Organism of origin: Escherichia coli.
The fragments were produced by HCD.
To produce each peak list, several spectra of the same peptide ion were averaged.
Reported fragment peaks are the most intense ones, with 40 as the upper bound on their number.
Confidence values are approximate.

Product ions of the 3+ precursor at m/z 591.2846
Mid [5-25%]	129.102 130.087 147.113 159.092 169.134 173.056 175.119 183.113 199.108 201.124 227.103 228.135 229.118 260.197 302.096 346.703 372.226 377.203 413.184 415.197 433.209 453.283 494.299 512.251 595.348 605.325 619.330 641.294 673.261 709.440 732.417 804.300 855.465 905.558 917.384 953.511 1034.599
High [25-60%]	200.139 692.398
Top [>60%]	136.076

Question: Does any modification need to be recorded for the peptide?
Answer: Yes, list oxidation on M5.

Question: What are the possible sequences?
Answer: GGPGM(ox)QEMLYPTSFLK
ID confidence: fairly confident, 85%
Close rivals: GGPGMQEM(ox)LYPTSFLK, doubtful, 10%
Localization is not certain.

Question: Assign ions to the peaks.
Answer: 129.102 = y1-H2O; 130.087 = y1-NH3; 136.076 = imm Y; 147.113 = y1; 199.108 = internal PT; 260.197 = y2; 346.703 = y6++; 433.209 = internal PTSF; 494.299 = y4; 595.348 = y5; 673.261 = b7; 692.398 = y6; 804.300 = b8; 855.465 = y7; 917.384 = b9

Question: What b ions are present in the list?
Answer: b7, b8 and b9.

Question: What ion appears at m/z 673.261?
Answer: Assignment for m/z 673.261: b7, i.e. the first 7 residues (GGPGMQE), charge 1+.

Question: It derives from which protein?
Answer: Dihydroxy-acid dehydratase (ilvD, P05791), residues 485 to 500.

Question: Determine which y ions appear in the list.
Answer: y1, y2, y4, y5, y6 and y7.